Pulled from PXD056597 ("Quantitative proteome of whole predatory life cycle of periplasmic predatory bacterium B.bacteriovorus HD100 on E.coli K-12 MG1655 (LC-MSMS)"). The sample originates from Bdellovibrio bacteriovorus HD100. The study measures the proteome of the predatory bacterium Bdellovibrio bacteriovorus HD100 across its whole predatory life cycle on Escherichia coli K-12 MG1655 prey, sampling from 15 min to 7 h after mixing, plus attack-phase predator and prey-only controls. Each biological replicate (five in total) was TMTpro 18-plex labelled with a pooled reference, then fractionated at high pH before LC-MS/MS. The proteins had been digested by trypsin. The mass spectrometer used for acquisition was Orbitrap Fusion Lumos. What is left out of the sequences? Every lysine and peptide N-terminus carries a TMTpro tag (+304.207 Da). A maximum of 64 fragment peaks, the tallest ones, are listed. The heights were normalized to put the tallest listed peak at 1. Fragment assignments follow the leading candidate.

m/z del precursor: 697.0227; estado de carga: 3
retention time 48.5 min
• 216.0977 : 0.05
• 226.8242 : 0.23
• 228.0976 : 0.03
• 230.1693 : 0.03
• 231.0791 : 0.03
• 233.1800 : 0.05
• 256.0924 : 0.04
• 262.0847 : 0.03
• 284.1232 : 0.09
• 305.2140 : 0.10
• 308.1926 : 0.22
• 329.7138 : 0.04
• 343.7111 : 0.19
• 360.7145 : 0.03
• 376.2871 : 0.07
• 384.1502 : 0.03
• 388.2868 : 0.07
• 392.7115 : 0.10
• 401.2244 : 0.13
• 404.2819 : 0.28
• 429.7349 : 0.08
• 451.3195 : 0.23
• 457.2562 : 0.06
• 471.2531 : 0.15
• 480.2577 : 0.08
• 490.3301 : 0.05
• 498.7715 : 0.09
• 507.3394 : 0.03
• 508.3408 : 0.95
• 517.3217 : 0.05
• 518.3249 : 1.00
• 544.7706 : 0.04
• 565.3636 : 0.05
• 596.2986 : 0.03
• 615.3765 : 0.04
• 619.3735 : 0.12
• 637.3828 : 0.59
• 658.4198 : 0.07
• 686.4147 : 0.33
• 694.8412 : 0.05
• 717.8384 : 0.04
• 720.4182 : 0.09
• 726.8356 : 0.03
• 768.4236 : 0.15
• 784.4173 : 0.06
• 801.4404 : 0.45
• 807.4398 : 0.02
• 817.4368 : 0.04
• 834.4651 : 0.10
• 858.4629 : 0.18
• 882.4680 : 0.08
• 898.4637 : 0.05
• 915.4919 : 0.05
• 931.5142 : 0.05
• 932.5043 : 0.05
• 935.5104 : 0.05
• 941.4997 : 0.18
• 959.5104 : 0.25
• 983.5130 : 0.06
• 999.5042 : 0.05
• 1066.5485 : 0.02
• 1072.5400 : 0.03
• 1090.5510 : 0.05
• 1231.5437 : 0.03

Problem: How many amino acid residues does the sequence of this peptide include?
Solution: Its length is 14 residues.

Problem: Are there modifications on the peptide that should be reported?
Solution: Yes. On the peptide: oxidation on M11.

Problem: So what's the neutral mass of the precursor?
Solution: The expression (m/z − 1.00728) × 3 evaluates to 2088.046 Da.

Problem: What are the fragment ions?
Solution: y1 (451.3195), y2 (508.3408), y3 (637.3828), y4 (784.4173), y4(2+) (392.7115), y5 (898.4637), y6 (999.5042), b1 (404.2819), b2 (518.3249), b3 (615.3765), b4 (686.4147), b5 (801.4404), b6 (858.4629), b7 (959.5104), b8 (1090.5510), y3-18 (619.3735), y4-64 (720.4182), y4-64(2+) (360.7145), y5-64 (834.4651), y6-64 (935.5104), y7-64 (1066.5485), b7-18 (941.4997), b8-18 (1072.5400), a1 (376.2871), a2 (490.3301), a4 (658.4198), a7 (931.5142), int TN (216.0977), int NM[Oxidation] (262.0847), int PAD (284.1232), whole tag (305.2140)

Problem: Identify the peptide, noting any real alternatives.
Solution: VNPADGTMTNM[Oxidation]EGK
How sure: strong, 95%

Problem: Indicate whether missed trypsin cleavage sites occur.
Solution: No missed sites.